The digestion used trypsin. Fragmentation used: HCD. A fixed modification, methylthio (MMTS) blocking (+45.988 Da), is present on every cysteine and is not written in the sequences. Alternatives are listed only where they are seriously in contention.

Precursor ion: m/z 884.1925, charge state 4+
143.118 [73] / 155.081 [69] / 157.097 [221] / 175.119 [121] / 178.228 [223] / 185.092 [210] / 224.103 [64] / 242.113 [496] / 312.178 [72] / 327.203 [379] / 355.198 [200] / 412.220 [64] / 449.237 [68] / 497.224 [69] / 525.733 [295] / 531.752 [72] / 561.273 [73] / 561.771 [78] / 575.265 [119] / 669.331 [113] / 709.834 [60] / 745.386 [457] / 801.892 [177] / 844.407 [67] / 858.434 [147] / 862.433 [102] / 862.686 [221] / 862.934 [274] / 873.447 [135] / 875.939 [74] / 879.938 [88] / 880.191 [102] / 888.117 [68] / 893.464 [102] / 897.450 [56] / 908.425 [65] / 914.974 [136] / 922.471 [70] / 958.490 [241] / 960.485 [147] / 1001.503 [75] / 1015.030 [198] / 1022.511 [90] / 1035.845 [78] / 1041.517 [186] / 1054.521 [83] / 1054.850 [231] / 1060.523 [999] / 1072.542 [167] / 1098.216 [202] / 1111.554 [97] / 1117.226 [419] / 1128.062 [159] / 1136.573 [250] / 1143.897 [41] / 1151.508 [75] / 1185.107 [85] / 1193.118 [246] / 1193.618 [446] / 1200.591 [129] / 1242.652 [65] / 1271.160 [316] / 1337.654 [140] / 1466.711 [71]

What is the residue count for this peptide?
Residue count: 34.

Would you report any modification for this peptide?
No.

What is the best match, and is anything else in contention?
SPGLGGGEGGSHGVIQDLSLLHQHAQQQPAQHHR, probability 99%

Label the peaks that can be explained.
y(1) = 175.119, y(2) = 312.178, y(3) = 449.237, y(6) = 745.386, y(7) = 873.447, y(8) = 1001.503, y(10) = 1200.591, y(11) = 1337.654, y(11)++ = 669.331, y(13)++ = 801.892, y(14)++ = 858.434, y(15)++ = 914.974, y(16)++ = 958.490, y(17)++ = 1015.030, y(18)++ = 1072.542, y(19)++ = 1136.573, y(20)++ = 1193.118, y(21)++ = 1242.652, y(22)++ = 1271.160, y(23)+++ = 893.464, y(24)+++ = 922.471, y(26)+++ = 960.485, y(28)+++ = 1022.511, y(29)+++ = 1041.517, y(30)+++ = 1060.523, y(31)+++ = 1098.216, y(32)+++ = 1117.226, y(33)++++ = 862.433, b(2) = 185.092, b(3) = 242.113, b(4) = 355.198, b(5) = 412.220, b(12)++ = 497.224, b(13)++ = 525.733, b(14)++ = 575.265, y(19)-NH3++ = 1128.062, b(3)-H2O = 224.103, b(19)-H2O++ = 844.407, a(2) = 157.097, a(4) = 327.203, precursor-NH3++++ = 879.938, internal-PG = 155.081, y(33)++++ iso1 = 862.686, y(33)++++ iso2 = 862.934, precursor-NH3++++ iso1 = 880.191, y(20)++ iso1 = 1193.618